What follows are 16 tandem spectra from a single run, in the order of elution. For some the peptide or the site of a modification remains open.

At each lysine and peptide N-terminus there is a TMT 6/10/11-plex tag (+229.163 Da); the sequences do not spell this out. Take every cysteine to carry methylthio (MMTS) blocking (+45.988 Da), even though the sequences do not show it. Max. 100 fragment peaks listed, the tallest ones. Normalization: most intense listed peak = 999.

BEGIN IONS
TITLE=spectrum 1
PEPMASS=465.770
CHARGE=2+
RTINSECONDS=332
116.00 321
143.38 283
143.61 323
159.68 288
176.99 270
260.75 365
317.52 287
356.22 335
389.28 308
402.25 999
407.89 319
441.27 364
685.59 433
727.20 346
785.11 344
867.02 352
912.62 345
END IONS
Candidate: unknown

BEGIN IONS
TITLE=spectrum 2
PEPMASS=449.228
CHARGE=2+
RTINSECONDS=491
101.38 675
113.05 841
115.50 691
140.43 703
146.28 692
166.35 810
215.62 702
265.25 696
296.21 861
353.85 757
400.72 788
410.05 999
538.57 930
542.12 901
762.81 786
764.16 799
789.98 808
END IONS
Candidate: not identified

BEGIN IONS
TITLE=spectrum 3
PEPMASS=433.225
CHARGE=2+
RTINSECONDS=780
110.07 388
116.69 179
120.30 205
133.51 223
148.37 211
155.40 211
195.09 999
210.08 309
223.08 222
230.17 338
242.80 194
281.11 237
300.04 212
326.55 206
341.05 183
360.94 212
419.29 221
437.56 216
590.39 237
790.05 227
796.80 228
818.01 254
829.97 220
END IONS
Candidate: unassigned

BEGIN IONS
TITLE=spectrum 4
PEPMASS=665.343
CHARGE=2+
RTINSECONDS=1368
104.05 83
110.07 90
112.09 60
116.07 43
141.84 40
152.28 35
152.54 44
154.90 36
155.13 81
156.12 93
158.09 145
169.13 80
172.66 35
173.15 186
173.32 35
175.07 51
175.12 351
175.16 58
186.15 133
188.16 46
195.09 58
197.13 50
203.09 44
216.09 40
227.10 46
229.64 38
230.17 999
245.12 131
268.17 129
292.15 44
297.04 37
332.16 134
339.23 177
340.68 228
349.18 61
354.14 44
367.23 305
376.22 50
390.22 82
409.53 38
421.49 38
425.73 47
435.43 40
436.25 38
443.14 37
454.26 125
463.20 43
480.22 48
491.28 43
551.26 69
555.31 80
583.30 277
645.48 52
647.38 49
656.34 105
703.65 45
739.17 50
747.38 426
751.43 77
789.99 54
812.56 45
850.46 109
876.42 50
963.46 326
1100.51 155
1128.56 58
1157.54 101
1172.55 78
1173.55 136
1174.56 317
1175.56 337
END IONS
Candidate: HSEPVAMSSR
ID confidence: confident, 99%
Explained peaks: 104.05 -> imm(M), 110.07 -> imm(H), 112.09 -> imm(R-NH3), 158.09 -> y1-NH3, 169.13 -> int. PV-CO, 175.07 -> int. SS, 175.12 -> y1, 197.13 -> int. PV, 203.09 -> int. AM, 227.10 -> int. EP, 230.17 -> tag ion, 245.12 -> y2-NH3, 268.17 -> int. PVA, 332.16 -> y3-NH3, 339.23 -> a1, 349.18 -> y3, 367.23 -> b1, 390.22 -> b5²⁺, 425.73 -> b6²⁺, 436.25 -> b2-H2O, 454.26 -> b2, 463.20 -> y4-NH3, 480.22 -> y4, 551.26 -> y5, 555.31 -> a3, 583.30 -> b3, 656.34 -> prec-H2O²⁺, 747.38 -> y7, 850.46 -> b6, 876.42 -> y8, 963.46 -> y9

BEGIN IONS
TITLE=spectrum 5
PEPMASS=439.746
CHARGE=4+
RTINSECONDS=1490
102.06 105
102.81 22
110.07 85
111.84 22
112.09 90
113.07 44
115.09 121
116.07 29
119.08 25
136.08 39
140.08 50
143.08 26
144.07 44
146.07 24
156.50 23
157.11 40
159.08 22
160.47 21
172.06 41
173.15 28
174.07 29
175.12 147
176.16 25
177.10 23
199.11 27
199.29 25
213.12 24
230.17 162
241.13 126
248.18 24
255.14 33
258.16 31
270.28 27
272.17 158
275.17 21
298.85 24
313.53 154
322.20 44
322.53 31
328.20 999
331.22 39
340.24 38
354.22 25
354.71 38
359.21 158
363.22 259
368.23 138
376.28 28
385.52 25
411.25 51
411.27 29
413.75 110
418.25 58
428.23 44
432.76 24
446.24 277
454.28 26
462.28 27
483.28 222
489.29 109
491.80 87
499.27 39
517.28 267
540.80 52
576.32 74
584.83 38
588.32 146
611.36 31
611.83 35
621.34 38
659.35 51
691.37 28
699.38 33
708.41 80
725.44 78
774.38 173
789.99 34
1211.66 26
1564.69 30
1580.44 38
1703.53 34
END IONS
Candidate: ESAAADTRPTVRPR
ID confidence: confident, 99%
Explained peaks: 102.06 -> imm(E), 112.09 -> imm(R-NH3), 115.09 -> int. AA-CO, 143.08 -> int. AA, 157.11 -> y1-H2O, 159.08 -> int. SA, 175.12 -> y1, 199.11 -> int. PT, 230.17 -> tag ion, 255.14 -> y2-NH3, 258.16 -> int. TR, 272.17 -> y2, 328.20 -> y8³⁺, 331.22 -> a1, 354.22 -> y6-H2O²⁺, 354.71 -> y6-NH3²⁺, 359.21 -> b1, 363.22 -> y6²⁺, 411.25 -> y3-NH3, 418.25 -> a2, 428.23 -> b2-H2O, 432.76 -> y7-NH3²⁺, 446.24 -> b2, 454.28 -> int. RPTV, 483.28 -> y8-NH3²⁺, 489.29 -> a3, 491.80 -> y8²⁺, 499.27 -> b3-H2O, 517.28 -> b3, 540.80 -> y9-NH3²⁺, 576.32 -> y10-NH3²⁺, 584.83 -> y10²⁺, 588.32 -> b4, 611.36 -> y5-NH3, 611.83 -> y11-NH3²⁺, 659.35 -> b5, 699.38 -> y13²⁺, 708.41 -> y6-NH3, 725.44 -> y6, 774.38 -> b6

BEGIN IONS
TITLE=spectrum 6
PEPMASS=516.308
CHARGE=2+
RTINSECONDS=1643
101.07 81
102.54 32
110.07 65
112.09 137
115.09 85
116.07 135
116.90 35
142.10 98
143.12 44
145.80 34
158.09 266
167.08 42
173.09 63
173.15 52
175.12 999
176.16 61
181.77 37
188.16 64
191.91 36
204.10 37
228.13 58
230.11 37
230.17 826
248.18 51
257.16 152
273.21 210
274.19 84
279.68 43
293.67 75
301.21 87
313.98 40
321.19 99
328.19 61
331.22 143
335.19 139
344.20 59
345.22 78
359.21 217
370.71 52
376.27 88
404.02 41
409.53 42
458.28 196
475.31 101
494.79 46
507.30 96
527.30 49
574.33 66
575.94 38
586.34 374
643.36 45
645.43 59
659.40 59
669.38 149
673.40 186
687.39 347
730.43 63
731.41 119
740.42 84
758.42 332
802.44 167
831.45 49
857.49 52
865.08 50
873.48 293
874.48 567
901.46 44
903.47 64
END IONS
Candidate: EVQTAVR
ID confidence: probable, 85%
Other candidates: none of these - unlikely, 15%
Explained peaks: 101.07 -> imm(Q), 112.09 -> imm(R-NH3), 158.09 -> y1-NH3, 173.09 -> int. TA, 175.12 -> y1, 228.13 -> int. VQ, 230.11 -> int. QT, 230.17 -> tag ion, 257.16 -> y2-NH3, 274.19 -> y2, 328.19 -> y3-NH3, 331.22 -> a1, 345.22 -> y3, 359.21 -> b1, 458.28 -> b2, 507.30 -> prec-H2O²⁺, 574.33 -> y5, 586.34 -> b3, 659.40 -> a4, 669.38 -> b4-H2O, 673.40 -> y6, 687.39 -> b4, 730.43 -> a5, 740.42 -> b5-H2O, 758.42 -> b5, 857.49 -> b6

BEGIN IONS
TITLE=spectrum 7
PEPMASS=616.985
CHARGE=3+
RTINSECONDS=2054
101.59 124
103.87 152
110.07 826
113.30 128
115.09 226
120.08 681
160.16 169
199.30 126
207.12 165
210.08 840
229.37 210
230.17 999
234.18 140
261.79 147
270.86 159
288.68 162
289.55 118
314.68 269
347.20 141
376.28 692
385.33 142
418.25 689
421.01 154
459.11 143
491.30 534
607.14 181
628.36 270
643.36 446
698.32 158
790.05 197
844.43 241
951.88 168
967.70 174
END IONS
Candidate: STPQSQFSEHDK
ID confidence: likely, 70%
Other candidates: none of these - unlikely, 30%
Explained peaks: 110.07 -> imm(H), 120.08 -> imm(F), 230.17 -> tag ion, 314.68 -> y3²⁺, 376.28 -> y1, 418.25 -> b2, 491.30 -> y2, 628.36 -> y3, 643.36 -> b4, 844.43 -> y5

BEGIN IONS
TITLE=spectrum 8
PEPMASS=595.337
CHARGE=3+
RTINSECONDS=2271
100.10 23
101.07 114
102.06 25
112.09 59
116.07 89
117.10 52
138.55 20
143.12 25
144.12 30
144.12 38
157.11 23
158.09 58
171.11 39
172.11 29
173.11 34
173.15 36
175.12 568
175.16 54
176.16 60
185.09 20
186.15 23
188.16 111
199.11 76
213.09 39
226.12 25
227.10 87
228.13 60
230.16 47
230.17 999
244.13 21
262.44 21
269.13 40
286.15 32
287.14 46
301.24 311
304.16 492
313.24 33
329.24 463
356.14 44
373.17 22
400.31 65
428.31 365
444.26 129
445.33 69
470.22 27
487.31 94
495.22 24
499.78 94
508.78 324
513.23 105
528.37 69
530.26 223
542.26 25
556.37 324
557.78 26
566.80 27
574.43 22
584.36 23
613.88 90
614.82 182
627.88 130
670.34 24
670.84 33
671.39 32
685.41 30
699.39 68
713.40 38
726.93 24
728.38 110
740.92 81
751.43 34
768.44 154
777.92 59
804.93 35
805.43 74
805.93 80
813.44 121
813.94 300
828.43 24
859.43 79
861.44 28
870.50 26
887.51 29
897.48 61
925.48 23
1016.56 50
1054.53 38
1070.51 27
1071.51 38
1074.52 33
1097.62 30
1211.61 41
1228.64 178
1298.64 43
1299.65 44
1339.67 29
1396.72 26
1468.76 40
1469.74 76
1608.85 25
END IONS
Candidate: VVQPDEKPEER
ID confidence: confident, 99%
Explained peaks: 101.07 -> imm(Q), 102.06 -> imm(E), 112.09 -> imm(R-NH3), 157.11 -> y1-H2O, 158.09 -> y1-NH3, 175.12 -> y1, 185.09 -> int. PD-CO, 199.11 -> int. PE-CO, 213.09 -> int. PD, 226.12 -> int. QP, 227.10 -> int. PE, 228.13 -> int. VQ, 230.17 -> tag ion, 286.15 -> y2-H2O, 287.14 -> y2-NH3, 301.24 -> a1, 304.16 -> y2, 329.24 -> b1, 356.14 -> int. PEE, 400.31 -> a2, 428.31 -> b2, 444.26 -> y5²⁺, 487.31 -> int. EK, 499.78 -> y6-H2O²⁺, 508.78 -> y6²⁺, 513.23 -> y4-NH3, 528.37 -> a3, 530.26 -> y4, 556.37 -> b3, 557.78 -> y7-NH3²⁺, 584.36 -> int. EKP, 614.82 -> y8²⁺, 627.88 -> b7²⁺, 670.34 -> y9-NH3²⁺, 670.84 -> y9-NH3²⁺+i, 699.39 -> int. PDEK, 713.40 -> int. EKPE, 728.38 -> y10²⁺, 740.92 -> b9²⁺, 768.44 -> b5, 887.51 -> y5, 897.48 -> b6, 925.48 -> int. PDEKPE, 1016.56 -> y6, 1211.61 -> y8-NH3, 1228.64 -> y8, 1339.67 -> y9-NH3

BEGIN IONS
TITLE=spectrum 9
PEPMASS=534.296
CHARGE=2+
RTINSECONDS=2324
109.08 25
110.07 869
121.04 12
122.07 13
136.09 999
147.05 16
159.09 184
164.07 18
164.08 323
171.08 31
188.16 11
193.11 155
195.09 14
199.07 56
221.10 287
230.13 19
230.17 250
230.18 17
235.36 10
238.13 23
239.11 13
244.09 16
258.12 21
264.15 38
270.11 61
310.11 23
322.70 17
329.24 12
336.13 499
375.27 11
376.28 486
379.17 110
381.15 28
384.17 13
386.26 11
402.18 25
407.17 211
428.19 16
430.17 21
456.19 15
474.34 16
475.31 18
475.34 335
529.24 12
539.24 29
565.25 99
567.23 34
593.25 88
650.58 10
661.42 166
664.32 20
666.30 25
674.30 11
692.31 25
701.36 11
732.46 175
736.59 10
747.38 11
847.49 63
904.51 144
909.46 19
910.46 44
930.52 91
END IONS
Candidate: no peptide assigned

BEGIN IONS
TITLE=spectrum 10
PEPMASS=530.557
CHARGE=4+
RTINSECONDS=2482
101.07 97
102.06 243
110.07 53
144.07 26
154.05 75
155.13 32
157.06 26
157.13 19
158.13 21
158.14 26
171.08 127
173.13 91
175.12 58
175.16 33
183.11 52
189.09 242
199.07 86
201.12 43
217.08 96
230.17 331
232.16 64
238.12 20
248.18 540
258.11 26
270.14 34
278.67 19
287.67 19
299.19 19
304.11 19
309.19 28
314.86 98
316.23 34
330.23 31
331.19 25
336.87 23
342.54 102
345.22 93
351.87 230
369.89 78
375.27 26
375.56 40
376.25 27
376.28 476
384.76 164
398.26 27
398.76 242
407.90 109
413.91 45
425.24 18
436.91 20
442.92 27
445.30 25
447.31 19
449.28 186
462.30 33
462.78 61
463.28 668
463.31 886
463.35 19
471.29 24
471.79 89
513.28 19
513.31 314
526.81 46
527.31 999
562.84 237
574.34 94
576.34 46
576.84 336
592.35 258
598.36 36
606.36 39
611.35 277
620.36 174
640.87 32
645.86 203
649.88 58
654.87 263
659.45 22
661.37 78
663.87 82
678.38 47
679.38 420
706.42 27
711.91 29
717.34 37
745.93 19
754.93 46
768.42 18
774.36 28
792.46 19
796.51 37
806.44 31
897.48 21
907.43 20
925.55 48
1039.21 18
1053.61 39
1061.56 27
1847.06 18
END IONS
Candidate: none found

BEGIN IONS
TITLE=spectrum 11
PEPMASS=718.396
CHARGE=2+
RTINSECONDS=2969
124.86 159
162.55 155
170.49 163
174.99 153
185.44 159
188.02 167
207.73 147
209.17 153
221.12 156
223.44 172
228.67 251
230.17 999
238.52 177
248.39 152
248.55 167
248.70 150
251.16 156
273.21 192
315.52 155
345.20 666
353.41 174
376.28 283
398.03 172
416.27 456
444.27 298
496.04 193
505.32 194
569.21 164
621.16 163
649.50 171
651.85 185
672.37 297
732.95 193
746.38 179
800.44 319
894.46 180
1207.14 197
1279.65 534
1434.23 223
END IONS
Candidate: DVVEQMEK
ID confidence: probable, 90%
Explained peaks: 230.17 -> tag ion, 345.20 -> b1, 376.28 -> y1, 416.27 -> a2, 444.27 -> b2, 505.32 -> y2, 672.37 -> b4, 800.44 -> b5

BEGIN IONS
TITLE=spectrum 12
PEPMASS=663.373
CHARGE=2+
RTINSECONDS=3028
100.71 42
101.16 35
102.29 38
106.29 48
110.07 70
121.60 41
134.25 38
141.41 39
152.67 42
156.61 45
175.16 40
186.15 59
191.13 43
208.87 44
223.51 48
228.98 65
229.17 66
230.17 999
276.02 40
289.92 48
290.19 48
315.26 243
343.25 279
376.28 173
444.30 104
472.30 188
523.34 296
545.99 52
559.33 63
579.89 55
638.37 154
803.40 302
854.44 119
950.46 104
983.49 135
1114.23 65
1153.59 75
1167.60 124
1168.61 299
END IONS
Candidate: IESEDFK
ID confidence: probable, 90%
Explained peaks: 230.17 -> tag ion, 315.26 -> a1, 343.25 -> b1, 376.28 -> y1, 444.30 -> a2, 472.30 -> b2, 523.34 -> y2, 559.33 -> b3, 638.37 -> y3, 803.40 -> b5, 854.44 -> y5, 950.46 -> b6, 983.49 -> y6

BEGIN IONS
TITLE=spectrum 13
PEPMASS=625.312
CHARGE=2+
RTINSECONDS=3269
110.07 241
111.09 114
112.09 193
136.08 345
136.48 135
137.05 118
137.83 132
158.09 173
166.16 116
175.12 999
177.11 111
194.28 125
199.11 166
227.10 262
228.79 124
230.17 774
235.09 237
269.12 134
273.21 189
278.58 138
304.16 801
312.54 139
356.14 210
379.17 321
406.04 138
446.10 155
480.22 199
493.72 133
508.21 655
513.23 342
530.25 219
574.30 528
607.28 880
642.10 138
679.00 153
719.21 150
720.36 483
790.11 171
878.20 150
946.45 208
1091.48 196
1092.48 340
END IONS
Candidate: CEVLPEER
ID confidence: probable, 90%
Explained peaks: 112.09 -> imm(R-NH3), 158.09 -> y1-NH3, 175.12 -> y1, 199.11 -> int. PE-CO, 227.10 -> int. PE, 230.17 -> tag ion, 304.16 -> y2, 356.14 -> int. PEE, 379.17 -> b1, 480.22 -> a2, 508.21 -> b2, 513.23 -> y4-NH3, 530.25 -> y4, 607.28 -> b3, 720.36 -> b4, 946.45 -> b6

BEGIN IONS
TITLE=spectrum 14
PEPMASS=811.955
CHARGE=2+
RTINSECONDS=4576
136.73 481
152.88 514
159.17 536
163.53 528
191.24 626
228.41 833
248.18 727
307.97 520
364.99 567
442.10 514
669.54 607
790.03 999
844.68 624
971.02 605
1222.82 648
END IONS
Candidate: no reliable match

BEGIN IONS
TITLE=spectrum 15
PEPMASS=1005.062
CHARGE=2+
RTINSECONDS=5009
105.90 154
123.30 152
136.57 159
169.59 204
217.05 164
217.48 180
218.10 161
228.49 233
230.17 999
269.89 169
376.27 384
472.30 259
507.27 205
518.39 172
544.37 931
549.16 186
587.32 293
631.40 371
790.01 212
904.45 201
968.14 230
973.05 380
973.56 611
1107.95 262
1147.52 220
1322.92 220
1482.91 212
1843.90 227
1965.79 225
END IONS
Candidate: LEDM[+15.9949]GLVDLFSPAK
ID confidence: probable, 90%
Explained peaks: 230.17 -> tag ion, 376.27 -> y1, 472.30 -> b2, 544.37 -> y3, 587.32 -> b3, 631.40 -> y4, 973.05 -> prec-CH4SO²⁺, 973.56 -> prec-CH4SO²⁺+i

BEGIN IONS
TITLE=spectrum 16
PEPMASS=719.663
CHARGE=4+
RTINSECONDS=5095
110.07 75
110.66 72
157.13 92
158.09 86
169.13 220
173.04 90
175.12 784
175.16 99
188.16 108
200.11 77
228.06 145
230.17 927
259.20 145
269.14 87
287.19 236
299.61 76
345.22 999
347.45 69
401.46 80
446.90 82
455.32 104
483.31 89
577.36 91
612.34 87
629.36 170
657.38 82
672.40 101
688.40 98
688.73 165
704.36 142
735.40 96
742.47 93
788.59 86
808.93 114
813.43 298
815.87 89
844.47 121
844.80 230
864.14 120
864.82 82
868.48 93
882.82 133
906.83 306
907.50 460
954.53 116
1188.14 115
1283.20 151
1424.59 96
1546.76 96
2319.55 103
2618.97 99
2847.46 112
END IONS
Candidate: GPVGTGDSKCPLMVKVLDAVR
ID confidence: probable, 90%
Explained peaks: 158.09 -> y1-NH3, 175.12 -> y1, 230.17 -> tag ion, 259.20 -> a1, 287.19 -> b1, 345.22 -> y3, 455.32 -> a3, 483.31 -> b3, 629.36 -> b9²⁺, 672.40 -> y6, 688.40 -> y14³⁺, 688.73 -> y14³⁺+i, 735.40 -> b15³⁺, 808.93 -> b12²⁺, 813.43 -> b7, 844.47 -> b18³⁺, 844.80 -> b18³⁺+i

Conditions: The sample comes from Oryctolagus cuniculus. The study tests whether microflow LC-MS/MS can replace nanoflow LC-MS/MS for deep TMT-based proteomics, applied to rabbit left ventricular myocardium from severe daunorubicin-induced cardiomyopathy. Three daunorubicin-treated and three saline control rabbits were TMT-labelled, pooled, and analysed after 1D or 2D (high-pH fractionation) separation. Sample conditions: strain: New Zealand White; material: left ventricular myocardium; tmt channels: daunorubicin-treated and saline control, 3 animals each. The proteins were cleaved with trypsin. For these measurements the instrument was Q Exactive and fragmentation was done by HCD.